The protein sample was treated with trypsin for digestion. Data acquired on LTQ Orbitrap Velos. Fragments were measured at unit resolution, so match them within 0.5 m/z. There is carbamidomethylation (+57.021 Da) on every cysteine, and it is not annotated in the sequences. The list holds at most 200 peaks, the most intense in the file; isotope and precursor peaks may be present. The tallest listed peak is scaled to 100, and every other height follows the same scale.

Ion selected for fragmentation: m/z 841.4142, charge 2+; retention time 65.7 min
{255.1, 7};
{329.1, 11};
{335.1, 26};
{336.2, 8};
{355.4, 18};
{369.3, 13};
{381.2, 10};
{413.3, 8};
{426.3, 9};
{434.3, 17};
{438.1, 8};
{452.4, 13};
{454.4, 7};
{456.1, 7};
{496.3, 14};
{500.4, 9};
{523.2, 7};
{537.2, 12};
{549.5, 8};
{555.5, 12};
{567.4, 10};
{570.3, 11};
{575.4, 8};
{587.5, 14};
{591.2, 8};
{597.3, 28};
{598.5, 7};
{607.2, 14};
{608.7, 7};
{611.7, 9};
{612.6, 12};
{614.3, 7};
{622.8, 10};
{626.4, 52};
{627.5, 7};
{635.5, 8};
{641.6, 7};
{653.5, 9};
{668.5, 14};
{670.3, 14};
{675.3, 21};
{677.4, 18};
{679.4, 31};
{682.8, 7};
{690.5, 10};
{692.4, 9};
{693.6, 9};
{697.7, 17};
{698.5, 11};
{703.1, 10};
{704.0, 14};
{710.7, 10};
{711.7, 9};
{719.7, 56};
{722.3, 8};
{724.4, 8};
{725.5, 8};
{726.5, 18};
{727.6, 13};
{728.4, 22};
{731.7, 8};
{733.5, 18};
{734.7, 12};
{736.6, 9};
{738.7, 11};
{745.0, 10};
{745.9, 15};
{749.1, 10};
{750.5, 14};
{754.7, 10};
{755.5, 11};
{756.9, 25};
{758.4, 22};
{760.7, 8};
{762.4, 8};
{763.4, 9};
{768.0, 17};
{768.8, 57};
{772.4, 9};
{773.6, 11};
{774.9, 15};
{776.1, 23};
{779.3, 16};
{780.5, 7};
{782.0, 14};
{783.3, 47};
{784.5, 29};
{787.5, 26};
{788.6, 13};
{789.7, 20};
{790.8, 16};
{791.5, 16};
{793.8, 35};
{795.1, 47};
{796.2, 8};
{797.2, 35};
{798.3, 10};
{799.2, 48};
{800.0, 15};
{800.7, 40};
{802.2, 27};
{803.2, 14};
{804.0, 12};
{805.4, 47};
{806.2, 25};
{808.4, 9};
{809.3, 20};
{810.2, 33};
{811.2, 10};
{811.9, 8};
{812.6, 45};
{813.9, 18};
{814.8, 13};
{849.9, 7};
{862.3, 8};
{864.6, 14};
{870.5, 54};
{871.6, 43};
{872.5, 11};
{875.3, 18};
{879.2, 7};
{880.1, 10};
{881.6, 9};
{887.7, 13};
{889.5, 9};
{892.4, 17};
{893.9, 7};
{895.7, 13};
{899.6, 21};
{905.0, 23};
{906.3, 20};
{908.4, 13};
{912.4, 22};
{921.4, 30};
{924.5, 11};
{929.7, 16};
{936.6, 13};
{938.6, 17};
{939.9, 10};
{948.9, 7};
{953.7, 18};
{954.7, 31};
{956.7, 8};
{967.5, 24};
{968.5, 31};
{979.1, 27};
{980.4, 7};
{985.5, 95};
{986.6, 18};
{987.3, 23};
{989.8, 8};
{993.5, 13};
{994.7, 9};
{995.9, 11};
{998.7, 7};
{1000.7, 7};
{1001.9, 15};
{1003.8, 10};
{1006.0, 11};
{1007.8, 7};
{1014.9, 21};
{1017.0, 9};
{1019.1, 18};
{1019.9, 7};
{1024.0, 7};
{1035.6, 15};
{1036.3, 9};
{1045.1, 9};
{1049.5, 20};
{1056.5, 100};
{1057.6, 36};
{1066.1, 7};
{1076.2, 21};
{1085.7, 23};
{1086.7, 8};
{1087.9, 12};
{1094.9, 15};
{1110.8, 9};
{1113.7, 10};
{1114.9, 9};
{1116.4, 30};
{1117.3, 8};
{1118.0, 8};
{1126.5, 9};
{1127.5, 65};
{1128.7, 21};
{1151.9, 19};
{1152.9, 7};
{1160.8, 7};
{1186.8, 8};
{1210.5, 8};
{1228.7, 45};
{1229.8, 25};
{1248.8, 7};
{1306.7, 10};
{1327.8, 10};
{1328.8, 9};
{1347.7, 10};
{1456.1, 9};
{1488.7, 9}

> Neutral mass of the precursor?
1680.814 Da. Working: subtract the proton mass 1.00728 from the m/z, then multiply by 2.

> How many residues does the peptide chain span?
The peptide is 15 residues long.

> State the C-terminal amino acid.
Arginine, i.e. R.

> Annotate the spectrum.
335.1 [y2]; 355.4 [b3]; 434.3 [y3]; 454.4 [b4]; 555.5 [b5]; 597.3 [y4]; 626.4 [b6]; 627.5 [b6 isotope]; 697.7 [b7]; 726.5 [y5]; 783.3 [y6]; 784.5 [y6 isotope]; 812.6 [b8]; 870.5 [y7]; 899.6 [b9]; 938.6 [b10-H2O]; 956.7 [b10]; 985.5 [y8]; 986.6 [y8 isotope]; 1056.5 [y9]; 1057.6 [y9 isotope]; 1085.7 [b11]; 1086.7 [b11 isotope]; 1127.5 [y10]; 1228.7 [y11]; 1229.8 [y11 isotope]; 1248.8 [b12]; 1327.8 [y12]; 1328.8 [y12 isotope]; 1347.7 [b13]

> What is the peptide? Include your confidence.
LLQVTAADSGEYVCR
Confidence in the match: 99%

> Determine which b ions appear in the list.
b3, b4, b5, b6, b7, b8, b9, b10, b11, b12 and b13.

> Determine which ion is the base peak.
The signal at m/z 1056.5 corresponds to y9, namely the last 9 residues (ADSGEYVCR), charge 1+.

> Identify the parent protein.
Basement membrane-specific heparan sulfate proteoglycan core protein (HSPG2, A0A8V0Z3S9), residues 2198 to 2212; the same sequence is also encoded elsewhere (other genes: 1).